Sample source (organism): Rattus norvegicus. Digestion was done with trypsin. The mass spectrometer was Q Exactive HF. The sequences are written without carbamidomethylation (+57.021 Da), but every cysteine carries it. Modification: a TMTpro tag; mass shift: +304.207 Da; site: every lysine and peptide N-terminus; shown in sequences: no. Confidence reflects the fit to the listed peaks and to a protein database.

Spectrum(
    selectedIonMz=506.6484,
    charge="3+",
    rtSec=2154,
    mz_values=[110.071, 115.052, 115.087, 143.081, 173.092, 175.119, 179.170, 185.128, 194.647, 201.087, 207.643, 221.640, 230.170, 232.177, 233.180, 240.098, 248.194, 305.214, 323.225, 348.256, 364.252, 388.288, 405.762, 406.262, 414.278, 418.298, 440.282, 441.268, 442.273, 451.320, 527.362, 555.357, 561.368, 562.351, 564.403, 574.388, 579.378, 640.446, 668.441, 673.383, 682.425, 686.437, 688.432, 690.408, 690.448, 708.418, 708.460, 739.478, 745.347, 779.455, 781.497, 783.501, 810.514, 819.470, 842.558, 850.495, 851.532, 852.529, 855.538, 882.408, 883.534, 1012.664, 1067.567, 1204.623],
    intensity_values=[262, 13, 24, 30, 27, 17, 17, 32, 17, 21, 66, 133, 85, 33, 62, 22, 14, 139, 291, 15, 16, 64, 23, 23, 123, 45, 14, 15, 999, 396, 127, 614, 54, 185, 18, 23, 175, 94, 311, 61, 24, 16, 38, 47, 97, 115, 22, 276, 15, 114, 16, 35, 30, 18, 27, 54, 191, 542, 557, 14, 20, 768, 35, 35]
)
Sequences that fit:
  HILAAEQK - 99%
Modifications: only the fixed ones
Molecular formula: C56[13C]14H118N14[15N]4O18
Calculated mass: 1516.9223 Da
Explained intensity: 57%
Source protein: Exocyst complex component 5 (Exoc5, P97878)
Residues: 549-556
Measured neutral mass: 1516.923 Da
Order not shown by the fragments: none
Assignments:
110.071	immonium H
115.087	int AA-CO
143.081	int AA
173.092	int AE-CO
185.128	int LA
201.087	int AE
221.640	b1++
305.214	intact tag
405.762	b5++
406.262	b5++ isotope
414.278	a1
442.273	b1
451.320	y1
527.362	a2
555.357	b2
561.368	y2-H2O
562.351	y2-NH3
579.378	y2
640.446	a3
668.441	b3
690.408	y3-H2O
708.418	y3
739.478	b4
779.455	y4
810.514	b5
850.495	y5